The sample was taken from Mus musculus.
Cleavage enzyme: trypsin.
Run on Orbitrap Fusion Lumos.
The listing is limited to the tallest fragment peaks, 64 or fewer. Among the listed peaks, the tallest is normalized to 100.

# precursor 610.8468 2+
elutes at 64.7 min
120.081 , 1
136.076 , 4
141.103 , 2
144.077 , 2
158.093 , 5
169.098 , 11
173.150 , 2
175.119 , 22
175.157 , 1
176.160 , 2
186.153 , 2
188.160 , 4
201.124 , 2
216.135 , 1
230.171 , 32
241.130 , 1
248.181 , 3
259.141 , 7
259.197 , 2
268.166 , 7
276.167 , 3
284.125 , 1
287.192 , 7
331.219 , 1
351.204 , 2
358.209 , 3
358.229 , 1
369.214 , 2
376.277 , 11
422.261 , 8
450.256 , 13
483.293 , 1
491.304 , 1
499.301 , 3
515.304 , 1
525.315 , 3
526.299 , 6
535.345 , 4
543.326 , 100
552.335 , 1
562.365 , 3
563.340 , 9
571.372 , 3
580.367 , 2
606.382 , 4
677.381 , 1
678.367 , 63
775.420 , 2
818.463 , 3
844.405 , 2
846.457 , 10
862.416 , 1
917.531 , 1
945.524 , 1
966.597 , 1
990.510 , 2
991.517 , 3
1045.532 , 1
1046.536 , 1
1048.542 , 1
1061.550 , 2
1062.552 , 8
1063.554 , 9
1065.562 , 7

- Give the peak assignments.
  - imm Y, 136.076
- int. PA-CO, 141.103
- y1-NH3+, 158.093
- int. PA, 169.098
- y1+, 175.119
- int. VT, 201.124
- intact tag, 230.171
- y2-NH3+, 259.141
- a1+, 259.197
- int. PAV, 268.166
- y2+, 276.167
- int. DPA, 284.125
- b1+, 287.192
- y3-NH3+, 358.209
- int. PAVT, 369.214
- a2+, 422.261
- b2+, 450.256
- y5-H2O+, 525.315
- y5-NH3+, 526.299
- a3+, 535.345
- y5+, 543.326
- b3+, 563.340
- b4+, 678.367
- b5+, 775.420
- a6+, 818.463
- b6+, 846.457
- a7+, 917.531
- b7+, 945.524

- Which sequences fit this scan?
  1. (tmt)-GYLDPAVTR (0.99)

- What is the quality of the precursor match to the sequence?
  +2.2 ppm, based on a calculated m/z of 610.8455.

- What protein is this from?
  Formin-like protein 2 (Fmnl2, A2APV2), residues 85 to 93.